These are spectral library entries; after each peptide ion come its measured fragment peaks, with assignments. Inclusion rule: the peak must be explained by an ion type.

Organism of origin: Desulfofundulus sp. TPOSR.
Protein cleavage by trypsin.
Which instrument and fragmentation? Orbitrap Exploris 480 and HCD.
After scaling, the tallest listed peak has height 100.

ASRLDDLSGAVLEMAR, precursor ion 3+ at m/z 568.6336
• 104.054 8 (imm M)
• 175.120 38 (y1)
• 310.164 8 (y5 2+)
• 377.200 25 (y3)
• 449.227 8 (b9-H2O 2+)
• 458.231 7 (b9 2+)
• 506.242 54 (y4)
• 619.325 100 (y5)
• 658.318 39 (b6)
• 718.399 33 (y6)
• 771.406 20 (b7)
• 789.432 9 (y7)
• 846.447 25 (y8)
• 915.467 28 (b9)
• 916.451 11 (y9-NH3)
• 933.490 7 (y9)
• 958.500 13 (a10)
• 986.489 42 (b10)
• 1085.572 16 (b11)
Probability: 0.99